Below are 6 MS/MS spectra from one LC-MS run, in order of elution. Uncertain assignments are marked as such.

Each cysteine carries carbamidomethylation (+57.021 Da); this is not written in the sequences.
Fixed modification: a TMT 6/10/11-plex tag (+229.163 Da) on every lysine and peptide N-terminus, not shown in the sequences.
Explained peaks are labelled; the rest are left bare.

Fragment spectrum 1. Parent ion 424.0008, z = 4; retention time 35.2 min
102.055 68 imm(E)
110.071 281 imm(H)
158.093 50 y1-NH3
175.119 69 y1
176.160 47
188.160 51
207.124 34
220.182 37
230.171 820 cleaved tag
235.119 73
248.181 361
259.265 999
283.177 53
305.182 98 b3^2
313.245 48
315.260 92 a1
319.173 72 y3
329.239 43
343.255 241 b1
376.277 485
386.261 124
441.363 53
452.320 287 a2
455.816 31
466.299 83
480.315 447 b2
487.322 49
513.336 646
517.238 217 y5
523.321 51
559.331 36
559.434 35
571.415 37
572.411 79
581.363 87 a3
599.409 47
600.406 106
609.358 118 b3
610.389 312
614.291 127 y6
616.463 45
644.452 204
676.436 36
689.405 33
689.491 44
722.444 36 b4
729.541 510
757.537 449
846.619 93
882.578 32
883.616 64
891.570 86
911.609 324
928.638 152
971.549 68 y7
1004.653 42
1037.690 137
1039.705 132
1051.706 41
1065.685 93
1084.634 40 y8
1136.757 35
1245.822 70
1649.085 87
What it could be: {"LHELKPS(-18.01)EGSR": "favoured, 70%", "LHELKPSE(-18.01)GSR": "outside chance, 20%", "none of these": "outside chance, 10%"}
Same sequence; the site is what is uncertain.
From protein: Large ribosomal subunit protein uL15 (rplO, P19946)
Residues: 3-13

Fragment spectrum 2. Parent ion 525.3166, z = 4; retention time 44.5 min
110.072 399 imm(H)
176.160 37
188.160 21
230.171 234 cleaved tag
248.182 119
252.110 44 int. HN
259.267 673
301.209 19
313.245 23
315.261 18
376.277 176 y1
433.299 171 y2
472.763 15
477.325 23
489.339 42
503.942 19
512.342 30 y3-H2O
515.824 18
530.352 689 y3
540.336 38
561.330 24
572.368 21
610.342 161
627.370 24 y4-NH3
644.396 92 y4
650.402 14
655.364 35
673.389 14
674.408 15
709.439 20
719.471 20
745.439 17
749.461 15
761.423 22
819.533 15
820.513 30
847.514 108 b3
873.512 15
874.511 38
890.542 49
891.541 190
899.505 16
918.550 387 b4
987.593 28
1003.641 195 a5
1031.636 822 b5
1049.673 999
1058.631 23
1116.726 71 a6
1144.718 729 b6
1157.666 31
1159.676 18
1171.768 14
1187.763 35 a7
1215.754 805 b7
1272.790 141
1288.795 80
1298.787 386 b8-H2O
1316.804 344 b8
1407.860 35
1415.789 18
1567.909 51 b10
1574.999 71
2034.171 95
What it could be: {"MKEAIIATHNPGK isolated at M+1": "secure, 99%"}
Theoretical neutral mass: 2096.2385 Da
Bonds covered: 10 of 12
From protein: dITP/XTP pyrophosphatase (ysnA, P94558)
Residues: 4-16

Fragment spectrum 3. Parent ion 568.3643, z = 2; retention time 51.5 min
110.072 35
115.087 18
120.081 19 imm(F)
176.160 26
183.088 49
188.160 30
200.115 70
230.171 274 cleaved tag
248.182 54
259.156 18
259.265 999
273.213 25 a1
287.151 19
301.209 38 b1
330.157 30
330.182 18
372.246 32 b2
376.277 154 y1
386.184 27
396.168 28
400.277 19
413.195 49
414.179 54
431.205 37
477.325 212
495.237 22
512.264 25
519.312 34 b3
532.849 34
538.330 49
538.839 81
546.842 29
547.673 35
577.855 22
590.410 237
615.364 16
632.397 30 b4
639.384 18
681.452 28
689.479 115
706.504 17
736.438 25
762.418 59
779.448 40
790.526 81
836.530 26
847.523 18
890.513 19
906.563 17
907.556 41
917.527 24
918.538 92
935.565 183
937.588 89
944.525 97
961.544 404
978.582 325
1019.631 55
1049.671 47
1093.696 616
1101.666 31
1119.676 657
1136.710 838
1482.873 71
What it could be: {"AAFLAGK": "uncertain, 45%", "AAFIAGK": "outside chance, 5%", "none of these": "uncertain, 50%"}
I/L variants: identical fragment masses.

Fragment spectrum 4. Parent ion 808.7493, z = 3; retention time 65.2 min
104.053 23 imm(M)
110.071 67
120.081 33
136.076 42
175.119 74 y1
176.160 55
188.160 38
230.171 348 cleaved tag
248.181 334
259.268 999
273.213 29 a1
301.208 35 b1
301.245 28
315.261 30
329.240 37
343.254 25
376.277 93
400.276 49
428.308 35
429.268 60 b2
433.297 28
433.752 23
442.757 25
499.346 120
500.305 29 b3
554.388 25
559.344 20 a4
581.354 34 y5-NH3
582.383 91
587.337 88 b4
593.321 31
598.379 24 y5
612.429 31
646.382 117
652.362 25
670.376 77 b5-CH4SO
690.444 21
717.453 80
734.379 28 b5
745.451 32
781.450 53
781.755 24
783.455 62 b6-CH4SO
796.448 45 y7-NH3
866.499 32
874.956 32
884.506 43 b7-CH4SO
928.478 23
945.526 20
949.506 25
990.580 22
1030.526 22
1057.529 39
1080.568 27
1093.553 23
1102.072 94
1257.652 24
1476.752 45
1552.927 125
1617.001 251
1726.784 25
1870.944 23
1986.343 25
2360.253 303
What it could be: {"AQASM(+15.99)LTMASLEMTNPAVRR isolated at M+1": "uncertain, 55%", "AQASM(+15.99)LTMASLEMTN(+0.98)PAVRR": "outside chance, 20%", "none of these": "outside chance, 25%"}
A deamidated peptide is hard to tell from a heavier isotope of the unmodified one.

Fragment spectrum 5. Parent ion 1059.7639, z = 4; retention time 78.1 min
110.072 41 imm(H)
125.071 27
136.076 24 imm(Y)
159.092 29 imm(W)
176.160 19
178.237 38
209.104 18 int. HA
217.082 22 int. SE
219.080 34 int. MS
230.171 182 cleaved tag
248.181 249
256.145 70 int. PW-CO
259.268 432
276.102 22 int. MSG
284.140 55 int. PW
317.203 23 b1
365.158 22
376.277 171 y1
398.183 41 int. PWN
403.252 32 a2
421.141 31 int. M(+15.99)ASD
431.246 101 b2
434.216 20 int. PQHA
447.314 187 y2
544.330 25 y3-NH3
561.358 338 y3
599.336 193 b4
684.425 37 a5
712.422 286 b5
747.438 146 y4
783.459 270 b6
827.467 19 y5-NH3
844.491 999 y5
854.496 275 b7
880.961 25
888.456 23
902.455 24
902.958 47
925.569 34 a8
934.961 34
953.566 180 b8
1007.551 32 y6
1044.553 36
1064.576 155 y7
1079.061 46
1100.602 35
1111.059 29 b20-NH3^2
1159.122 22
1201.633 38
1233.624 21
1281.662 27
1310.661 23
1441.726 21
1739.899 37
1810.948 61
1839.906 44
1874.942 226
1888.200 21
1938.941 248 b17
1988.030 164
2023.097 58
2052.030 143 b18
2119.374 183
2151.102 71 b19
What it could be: {"SNPAIAAVMSGM(+31.99)NPQHAIVSGLGAM(+15.99)ASDSEGYPWNAK": "outside chance, 20%", "SNPAIAAVM(+31.99)SGMNPQHAIVSGLGAM(+15.99)ASDSEGYPWNAK": "outside chance, 15%", "none of these": "favoured, 65%"}
Same sequence; the site is what is uncertain.

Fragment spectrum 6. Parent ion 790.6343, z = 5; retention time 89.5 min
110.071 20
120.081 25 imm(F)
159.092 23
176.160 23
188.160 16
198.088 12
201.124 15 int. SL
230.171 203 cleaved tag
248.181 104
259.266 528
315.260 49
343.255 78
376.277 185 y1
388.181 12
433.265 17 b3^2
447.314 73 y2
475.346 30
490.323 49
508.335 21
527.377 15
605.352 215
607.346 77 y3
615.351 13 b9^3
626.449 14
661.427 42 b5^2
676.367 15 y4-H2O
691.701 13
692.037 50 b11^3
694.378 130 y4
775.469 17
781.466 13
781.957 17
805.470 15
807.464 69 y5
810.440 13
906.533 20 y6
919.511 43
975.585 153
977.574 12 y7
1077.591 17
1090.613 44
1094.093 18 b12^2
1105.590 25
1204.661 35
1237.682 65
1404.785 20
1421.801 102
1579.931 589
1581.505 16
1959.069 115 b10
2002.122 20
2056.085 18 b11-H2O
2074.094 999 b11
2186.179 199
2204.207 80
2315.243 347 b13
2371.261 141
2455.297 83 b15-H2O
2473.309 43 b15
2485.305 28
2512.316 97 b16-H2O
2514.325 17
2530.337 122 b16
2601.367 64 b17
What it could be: {"YKDKVCTFNDDIQGTGAVSLAAVLSCAK isolated at M+1": "secure, 99%"}
Theoretical neutral mass: 3947.1308 Da
Bonds covered: 17 of 27
From protein: NAD-dependent malic enzyme 3 (malS, O34389)
Residues: 263-290

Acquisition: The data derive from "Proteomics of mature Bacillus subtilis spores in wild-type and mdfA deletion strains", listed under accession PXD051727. The specimen is from Bacillus subtilis PY79. The sample: strain: PY79; material: mature spores; extract: high pH reversed-phase peptide fraction; fraction: 7. Proteins were subjected to digestion with trypsin. The peptides were measured on Orbitrap Fusion.